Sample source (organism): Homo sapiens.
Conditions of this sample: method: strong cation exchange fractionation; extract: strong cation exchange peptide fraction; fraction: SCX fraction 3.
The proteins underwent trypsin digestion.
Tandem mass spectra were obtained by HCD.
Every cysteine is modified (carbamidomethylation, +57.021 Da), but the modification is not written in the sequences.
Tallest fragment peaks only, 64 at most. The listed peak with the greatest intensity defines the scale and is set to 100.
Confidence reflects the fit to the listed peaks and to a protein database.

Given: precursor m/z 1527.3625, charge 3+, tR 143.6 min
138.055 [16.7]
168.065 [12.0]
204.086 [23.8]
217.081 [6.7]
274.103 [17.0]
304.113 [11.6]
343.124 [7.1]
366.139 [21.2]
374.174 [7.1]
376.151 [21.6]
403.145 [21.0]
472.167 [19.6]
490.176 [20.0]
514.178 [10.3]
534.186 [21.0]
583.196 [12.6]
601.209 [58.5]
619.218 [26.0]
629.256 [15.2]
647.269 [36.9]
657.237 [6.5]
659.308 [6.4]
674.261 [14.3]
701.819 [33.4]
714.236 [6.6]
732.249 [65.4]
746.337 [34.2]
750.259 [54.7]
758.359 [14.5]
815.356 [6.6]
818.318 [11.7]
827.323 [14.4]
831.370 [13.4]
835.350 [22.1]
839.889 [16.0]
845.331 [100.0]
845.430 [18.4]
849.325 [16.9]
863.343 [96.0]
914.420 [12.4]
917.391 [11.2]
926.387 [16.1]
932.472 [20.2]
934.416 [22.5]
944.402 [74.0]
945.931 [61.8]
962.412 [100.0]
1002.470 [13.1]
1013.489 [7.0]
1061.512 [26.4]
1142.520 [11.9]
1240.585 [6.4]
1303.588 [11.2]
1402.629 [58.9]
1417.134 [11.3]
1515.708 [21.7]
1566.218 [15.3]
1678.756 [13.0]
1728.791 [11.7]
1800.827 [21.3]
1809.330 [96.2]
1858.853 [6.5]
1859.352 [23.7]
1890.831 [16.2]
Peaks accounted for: 845.430 (y7), 932.472 (y8 +S), 1061.512 (y9 +E), 1402.629 (y12 +PED), 701.819 (y12²⁺), 1515.708 (y13 +L), 758.359 (y13²⁺), 1678.756 (y14 +Y), 839.889 (y14²⁺), 1890.831 (y16 +PD), 945.931 (y16²⁺), 1002.470 (y17²⁺ +L), 1417.134 (y24²⁺), 1809.330 (y31²⁺), 1858.853 (y32²⁺ +V), 217.081 (b2 +SE), 304.113 (b3 +S), 490.176 (b5 +GE), 619.218 (b6 +E), 750.259 (b7 +M), 863.343 (b8 +L), 962.412 (b9 +V), 831.370 (y14-NH3²⁺), 1800.827 (y31-NH3²⁺), 343.124 (b4-H2O), 472.167 (b5-H2O), 601.209 (b6-H2O), 732.249 (b7-H2O), 845.331 (b8-H2O), 944.402 (b9-H2O), 1728.791 (b16-H2O), 835.350 (a8), 934.416 (a9), 274.103 (int. ESG), 374.174 (int. EML), 376.151 (int. PDY), 403.145 (int. ESGE), 1859.352 (y32²⁺+i)
Putative peptide: SESGEEMLVPFQDTPVEVEQNTELPDYLPEDESPTKEQDK picked at isotope +1 (85%)
Mods: none
Molecular formula: C196H300N46O78S
Share of listed intensity explained: 77%
Protein match: Armadillo repeat-containing protein 1 (ARMC1, Q9NVT9)
Protein positions: 214-253
Protein's organism: Homo sapiens
Neutral mass: 4579.066 Da (M+1 peak)